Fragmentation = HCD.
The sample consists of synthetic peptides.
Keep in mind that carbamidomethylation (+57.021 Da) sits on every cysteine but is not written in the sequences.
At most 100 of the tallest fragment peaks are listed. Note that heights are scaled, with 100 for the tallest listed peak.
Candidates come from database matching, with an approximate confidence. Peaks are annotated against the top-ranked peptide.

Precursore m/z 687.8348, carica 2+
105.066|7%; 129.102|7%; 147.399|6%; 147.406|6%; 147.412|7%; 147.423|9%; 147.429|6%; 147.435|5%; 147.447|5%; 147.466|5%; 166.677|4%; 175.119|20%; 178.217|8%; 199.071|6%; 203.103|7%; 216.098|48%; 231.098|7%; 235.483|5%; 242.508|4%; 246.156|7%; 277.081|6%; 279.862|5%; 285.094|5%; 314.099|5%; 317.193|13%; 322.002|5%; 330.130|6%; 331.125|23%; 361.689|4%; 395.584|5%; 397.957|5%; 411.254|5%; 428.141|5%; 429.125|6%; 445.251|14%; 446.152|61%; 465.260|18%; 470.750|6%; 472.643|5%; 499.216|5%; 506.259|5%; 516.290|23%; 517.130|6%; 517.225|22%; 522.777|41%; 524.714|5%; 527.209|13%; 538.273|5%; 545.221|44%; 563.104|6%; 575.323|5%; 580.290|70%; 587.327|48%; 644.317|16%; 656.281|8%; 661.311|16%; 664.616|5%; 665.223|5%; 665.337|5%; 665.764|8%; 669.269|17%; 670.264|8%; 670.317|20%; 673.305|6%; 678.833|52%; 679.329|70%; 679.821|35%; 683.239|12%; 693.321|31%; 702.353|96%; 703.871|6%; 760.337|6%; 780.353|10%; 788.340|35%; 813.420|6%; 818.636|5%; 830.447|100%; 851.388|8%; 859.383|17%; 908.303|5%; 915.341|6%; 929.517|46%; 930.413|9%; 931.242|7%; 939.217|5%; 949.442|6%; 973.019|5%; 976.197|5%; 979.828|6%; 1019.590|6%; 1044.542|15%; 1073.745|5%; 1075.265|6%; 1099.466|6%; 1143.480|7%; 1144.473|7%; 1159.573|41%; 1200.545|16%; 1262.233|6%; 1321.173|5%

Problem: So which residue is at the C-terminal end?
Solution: Residue: arginine (R).

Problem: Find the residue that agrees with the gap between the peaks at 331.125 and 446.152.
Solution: The step is 115.027; aspartate (D) has residue mass 115.027 and matches it.

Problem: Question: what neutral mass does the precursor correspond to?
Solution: 1373.655 Da, found by subtracting 1.00728 from the m/z and multiplying the difference by 2.

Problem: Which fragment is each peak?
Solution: 175.119 = y1, 199.071 = b2-NH3, 216.098 = b2, 246.156 = y2, 314.099 = b3-NH3, 317.193 = y3, 330.130 = int. DDV, 331.125 = b3, 428.141 = b4-H2O, 429.125 = b4-NH3, 445.251 = y4, 446.152 = b4, 465.260 = y9^2, 516.290 = y5, 517.225 = a5, 522.777 = y10^2, 527.209 = b5-H2O, 545.221 = b5, 580.290 = y11^2, 587.327 = y6, 644.317 = y12^2, 678.833 = precursor-H2O^2, 679.329 = precursor-H2O^2 isotope, 702.353 = y7, 788.340 = b7, 813.420 = y8-NH3, 830.447 = y8, 859.383 = b8, 929.517 = y9, 930.413 = b9, 1044.542 = y10, 1159.573 = y11, 1200.545 = b12

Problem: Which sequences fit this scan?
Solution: SQDDVKDAAQAAR
Est. probability: 99%

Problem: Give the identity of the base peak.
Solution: The peak at m/z 830.447 comes from y8, that is, the last 8 residues (KDAAQAAR), charge 1+.

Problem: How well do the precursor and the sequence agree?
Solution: The calculated value is m/z 687.8340, and the resulting error is +1.1 ppm.

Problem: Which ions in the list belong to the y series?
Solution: y1, y2, y3, y4, y5, y6, y7, y8, y9, y10, y11 and y12.

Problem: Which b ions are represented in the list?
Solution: b2, b3, b4, b5, b7, b8, b9 and b12.